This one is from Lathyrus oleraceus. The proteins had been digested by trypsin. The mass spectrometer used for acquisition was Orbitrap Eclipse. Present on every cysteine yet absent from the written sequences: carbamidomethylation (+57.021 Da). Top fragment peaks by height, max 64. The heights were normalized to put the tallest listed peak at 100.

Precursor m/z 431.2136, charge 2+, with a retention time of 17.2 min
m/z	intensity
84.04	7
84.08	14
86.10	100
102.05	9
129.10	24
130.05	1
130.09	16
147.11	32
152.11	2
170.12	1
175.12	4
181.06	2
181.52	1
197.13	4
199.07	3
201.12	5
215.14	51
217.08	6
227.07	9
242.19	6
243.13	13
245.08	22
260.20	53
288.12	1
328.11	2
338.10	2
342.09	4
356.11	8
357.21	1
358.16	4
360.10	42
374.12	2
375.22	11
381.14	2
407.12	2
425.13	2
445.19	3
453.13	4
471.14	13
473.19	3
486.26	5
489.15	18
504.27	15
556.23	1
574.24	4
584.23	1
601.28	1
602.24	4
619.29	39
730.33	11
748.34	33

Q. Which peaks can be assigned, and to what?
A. 147.11 y1, 260.20 y2, 375.22 y3, 504.27 y4, 619.29 y5, 748.34 y6, 243.13 b2, 358.16 b3, 129.10 y1-H2O, 130.09 y1-NH3, 242.19 y2-H2O, 357.21 y3-H2O, 486.26 y4-H2O, 601.28 y5-H2O, 730.33 y6-H2O, 584.23 b5-H2O, 215.14 a2, 217.08 int. ED-CO, 227.07 int. ED-H2O, 245.08 int. ED, 342.09 int. DED-H2O, 356.11 int. EDE-H2O, 360.10 int. DED, 374.12 int. EDE, 473.19 int. DEDI, 489.15 int. EDED, 84.04 imm(E-H2O), 84.08 imm(K-NH3), 86.10 imm(L/I), 102.05 imm(E)

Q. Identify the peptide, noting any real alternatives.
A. LEDEDIK
Confidence in the match: confident, 99%

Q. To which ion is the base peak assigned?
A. For m/z 86.10, the assignment is imm(L/I): the immonium ion of leucine or isoleucine.

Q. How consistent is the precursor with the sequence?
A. Since the calculated m/z is 431.2136, the error works out to -0.1 ppm.

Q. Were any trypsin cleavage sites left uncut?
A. None present.

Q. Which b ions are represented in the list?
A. b2 and b3.